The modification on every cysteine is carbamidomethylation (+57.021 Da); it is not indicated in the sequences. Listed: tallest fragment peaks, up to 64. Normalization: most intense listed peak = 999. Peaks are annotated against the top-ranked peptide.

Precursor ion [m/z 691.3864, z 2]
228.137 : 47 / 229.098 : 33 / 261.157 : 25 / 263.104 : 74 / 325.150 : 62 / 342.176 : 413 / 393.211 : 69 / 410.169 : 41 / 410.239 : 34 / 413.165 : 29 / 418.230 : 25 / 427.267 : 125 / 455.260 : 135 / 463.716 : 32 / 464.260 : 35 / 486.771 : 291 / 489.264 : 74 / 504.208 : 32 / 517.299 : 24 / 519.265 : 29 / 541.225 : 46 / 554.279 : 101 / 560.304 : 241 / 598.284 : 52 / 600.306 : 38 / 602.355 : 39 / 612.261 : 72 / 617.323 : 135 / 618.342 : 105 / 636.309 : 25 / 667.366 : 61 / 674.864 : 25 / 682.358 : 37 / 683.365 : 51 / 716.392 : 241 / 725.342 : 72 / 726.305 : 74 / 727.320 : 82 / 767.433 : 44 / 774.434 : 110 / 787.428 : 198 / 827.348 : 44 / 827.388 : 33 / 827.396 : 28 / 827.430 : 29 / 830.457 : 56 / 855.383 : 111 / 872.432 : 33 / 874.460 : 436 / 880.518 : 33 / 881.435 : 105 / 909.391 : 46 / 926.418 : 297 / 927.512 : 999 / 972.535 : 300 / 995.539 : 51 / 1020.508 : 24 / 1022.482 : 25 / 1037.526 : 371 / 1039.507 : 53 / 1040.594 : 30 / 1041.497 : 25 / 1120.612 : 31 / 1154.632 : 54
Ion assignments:
261.157	y2 +NK
489.264	y4 +DI
602.355	y5 +I
830.457	y7 +DI
927.512	y8 +P
464.260	y8++
1040.594	y9 +I
1154.632	y10 +N
228.137	b2 +IN
342.176	b3 +N
455.260	b4 +I
325.150	b3-NH3
427.267	a4
554.279	int. PDIID
667.366	int. PDIIDI
Rank 1: INNIPDIIDINK
Confidence in the match: 99%
Other contenders: nothing close
Intensity explained: 34%; Source protein: UDP-N-acetylglucosamine 1-carboxyvinyltransferase (murA, A0ABY0M0L1); Order taken from the database: I1-N2, D6-I7, D9-I10, N11-K12

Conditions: The sample material stems from Flavobacterium sp. F52. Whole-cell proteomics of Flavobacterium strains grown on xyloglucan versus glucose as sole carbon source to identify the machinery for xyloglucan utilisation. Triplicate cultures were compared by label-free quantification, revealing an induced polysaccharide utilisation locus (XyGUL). Digestion of the proteins employed trypsin. The instrument was Orbitrap Fusion.